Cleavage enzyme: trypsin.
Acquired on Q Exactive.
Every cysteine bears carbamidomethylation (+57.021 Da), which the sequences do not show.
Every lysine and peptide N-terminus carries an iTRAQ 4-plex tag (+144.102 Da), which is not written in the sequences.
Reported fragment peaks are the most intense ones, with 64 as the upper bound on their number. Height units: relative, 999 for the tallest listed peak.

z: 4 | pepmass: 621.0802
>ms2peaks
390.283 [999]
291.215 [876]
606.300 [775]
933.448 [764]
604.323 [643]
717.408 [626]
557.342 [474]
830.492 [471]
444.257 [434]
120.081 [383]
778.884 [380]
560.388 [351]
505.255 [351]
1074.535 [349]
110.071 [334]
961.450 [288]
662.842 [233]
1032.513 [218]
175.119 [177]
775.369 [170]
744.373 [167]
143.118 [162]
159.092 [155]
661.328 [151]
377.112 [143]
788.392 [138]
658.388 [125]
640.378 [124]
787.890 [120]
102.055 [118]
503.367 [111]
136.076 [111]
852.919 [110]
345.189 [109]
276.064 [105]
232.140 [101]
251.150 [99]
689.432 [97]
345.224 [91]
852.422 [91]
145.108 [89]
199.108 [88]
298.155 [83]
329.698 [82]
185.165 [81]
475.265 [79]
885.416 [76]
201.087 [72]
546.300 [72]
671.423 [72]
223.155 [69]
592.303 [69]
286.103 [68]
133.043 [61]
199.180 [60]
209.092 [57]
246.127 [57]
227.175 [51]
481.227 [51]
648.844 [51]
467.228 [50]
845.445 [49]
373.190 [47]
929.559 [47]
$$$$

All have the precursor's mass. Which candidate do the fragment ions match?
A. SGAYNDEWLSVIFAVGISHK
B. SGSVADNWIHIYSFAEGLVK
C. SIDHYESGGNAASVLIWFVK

The peptide is SGSVADNWIHIYSFAEGLVK (B). Series b and y, matched ions: 2 for A, 16 for B and 4 for C.

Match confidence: near certain
Peak labels:
* 390.283 = y2
* 291.215 = y1
* 606.300 = b10^2+
* 120.081 = immonium F
* 778.884 = b13-H2O^2+
* 560.388 = y4
* 1074.535 = b9
* 110.071 = immonium H
* 961.450 = b8
* 662.842 = b11^2+
* 775.369 = b7
* 744.373 = b12^2+
* 159.092 = immonium W
* 661.328 = b6
* 788.392 = b13^2+ isotope
* 787.890 = b13^2+
* 102.055 = immonium E
* 503.367 = y3
* 136.076 = immonium Y
* 852.919 = b14-H2O^2+ isotope
* 232.140 = b1
* 251.150 = int(IH)
* 689.432 = y5
* 852.422 = b14-H2O^2+
* 145.108 = intact tag
* 475.265 = b4
* 201.087 = int(AE)
* 546.300 = b5
* 671.423 = y5-H2O
* 223.155 = int(IH-CO)